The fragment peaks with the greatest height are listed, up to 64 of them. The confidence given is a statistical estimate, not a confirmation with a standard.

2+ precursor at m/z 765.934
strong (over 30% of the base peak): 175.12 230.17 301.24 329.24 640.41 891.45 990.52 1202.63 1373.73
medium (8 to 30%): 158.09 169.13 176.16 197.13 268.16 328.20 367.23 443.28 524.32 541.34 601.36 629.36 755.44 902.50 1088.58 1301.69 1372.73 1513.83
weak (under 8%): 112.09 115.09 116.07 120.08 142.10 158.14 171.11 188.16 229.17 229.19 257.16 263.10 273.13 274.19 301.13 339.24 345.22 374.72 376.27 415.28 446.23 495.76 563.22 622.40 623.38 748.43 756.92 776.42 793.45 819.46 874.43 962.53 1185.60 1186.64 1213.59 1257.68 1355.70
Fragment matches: 112.09 (imm R-NH3), 120.08 (imm F), 158.09 (y1-NH3), 169.13 (VP-CO internal), 171.11 (VA internal), 175.12 (y1), 197.13 (VP internal), 230.17 (whole tag), 257.16 (y2-NH3), 263.10 (FD internal), 268.16 (PVA internal), 273.13 (NW-CO internal), 274.19 (y2), 301.13 (NW internal), 301.24 (a1), 328.20 (y3-NH3), 329.24 (b1), 345.22 (y3), 367.23 (VPVA internal), 415.28 (a2), 443.28 (b2), 524.32 (y5-NH3), 541.34 (y5), 563.22 (NWFD internal), 601.36 (a3), 623.38 (y6-NH3), 629.36 (b3), 640.41 (y6), 748.43 (a4), 755.44 (y7), 756.92 (precursor-H2O++), 776.42 (b4), 874.43 (b5-NH3), 891.45 (b5), 902.50 (y8), 962.53 (a6), 990.52 (b6), 1088.58 (y9), 1185.60 (y10-NH3), 1186.64 (b8), 1202.63 (y10), 1257.68 (b9)
Plausible peptides:
  [TMT6plex]-VNWFDVPVAVR 0.99
PTMs: a TMT 6/10/11-plex tag on the N-terminus | Chemical formula: C70[13C]4H112N17[15N]O17 | Calculated mass: 1529.8557 Da | Intensity explained: 81% | From protein: F5/8 type C domain-containing protein (NEMVEDRAFT_v1g66064, A7RN56) | Organism: Nematostella vectensis | Stretches of unproven order: P7-V8

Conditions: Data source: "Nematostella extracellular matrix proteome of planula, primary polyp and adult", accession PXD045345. Origin (species): Nematostella vectensis. Mesoglea decellularized with N-lauryl-sarcosinate and water washes; proteins solubilized in 1 M DTT at 90 °C, TCA precipitated, SP3 trypsin digestion, TMT10plex labelling pooled as TMT9plex, offline high pH RP fractionation, LC-MS/MS on Q Exactive. Sample details: material: decellularized mesoglea (extracellular matrix). Proteolytic enzyme: trypsin. Instrument = Q Exactive.